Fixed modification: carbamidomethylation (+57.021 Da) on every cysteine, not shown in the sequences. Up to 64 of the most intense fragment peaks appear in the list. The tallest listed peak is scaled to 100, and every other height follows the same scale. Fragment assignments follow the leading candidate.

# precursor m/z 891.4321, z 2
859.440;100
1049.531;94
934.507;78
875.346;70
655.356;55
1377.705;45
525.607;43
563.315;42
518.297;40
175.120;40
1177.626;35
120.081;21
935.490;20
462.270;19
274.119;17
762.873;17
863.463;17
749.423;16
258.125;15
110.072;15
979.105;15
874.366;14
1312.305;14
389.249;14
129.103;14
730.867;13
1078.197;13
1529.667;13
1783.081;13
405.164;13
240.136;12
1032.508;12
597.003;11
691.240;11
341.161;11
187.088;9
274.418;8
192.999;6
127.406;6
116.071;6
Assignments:
- 175.12: y1
- 258.13: b2
- 341.16: b3-CH4SO
- 405.16: b3
- 462.27: y4
- 563.32: y5
- 749.42: y7
- 762.87: y14++
- 859.44: precursor-CH4SO++
- 863.46: y8
- 934.51: y9
- 1032.51: y10-NH3
- 1049.53: y10
- 1177.63: y11
- 1377.71: y13
Call: AWM(ox)AEKDANSVTSSLR (secure)
Modifications: oxidation on M3; Formula: C74H120N22O27S; Calculated monoisotopic mass: 1780.8414 Da; Bonds covered: 10 of 15; Protein match: eIF5-mimic protein 1 (BZW2, Q9Y6E2); Location: 193-208; Order not shown by the fragments: A1-W2, A4-E5, S10-V11, S13-L15

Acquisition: This one is from Homo sapiens. The peptides result from digestion with trypsin. Precursors were fragmented using HCD.